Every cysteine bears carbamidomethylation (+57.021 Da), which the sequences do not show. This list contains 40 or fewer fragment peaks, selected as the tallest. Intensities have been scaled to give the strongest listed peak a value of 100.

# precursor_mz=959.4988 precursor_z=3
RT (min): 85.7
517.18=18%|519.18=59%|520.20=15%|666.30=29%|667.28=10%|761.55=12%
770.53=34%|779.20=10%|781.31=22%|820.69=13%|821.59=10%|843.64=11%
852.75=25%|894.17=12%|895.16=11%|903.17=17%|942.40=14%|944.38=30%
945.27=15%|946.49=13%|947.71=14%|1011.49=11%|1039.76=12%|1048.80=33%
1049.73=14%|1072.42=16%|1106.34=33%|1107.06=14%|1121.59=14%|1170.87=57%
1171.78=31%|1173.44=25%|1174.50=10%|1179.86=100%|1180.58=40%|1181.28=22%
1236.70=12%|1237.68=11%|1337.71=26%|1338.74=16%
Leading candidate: LLDTPIKNLLDTPVK(ac)TQYDFPSCR (90%)
Chemical formula: C129H206N32O40S | Theoretical neutral mass: 2875.4790 Da | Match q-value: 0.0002 | Protein match: Methylcytosine dioxygenase TET2 (TET2, Q6N021) | Location: 1111-1134 | Species: Homo sapiens
Fragment annotation:
b20^2 1179.86
y4 519.18
b20-18^2 1170.87
y12^2 770.53
b18^2 or y17^2 1048.80
b19^2 1106.34
y7 944.38
y5 666.30
b12 1337.71
y9 1173.44
b15^2 852.75
y6 781.31
b16^2 903.17
b12 M+1 1338.74
y8 1072.42
y4 M+1 520.20
y7 M+1 945.27
b10 1121.59
b11 1236.70
b16-18^2 894.17
b15-18^2 843.64
b11 M+1 1237.68
y5 M+1 667.28
y9 M+1 1174.50

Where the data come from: Protease: trypsin. Measured on LTQ Orbitrap Elite (CID). Fragments were measured at unit resolution, so match them within 0.5 m/z.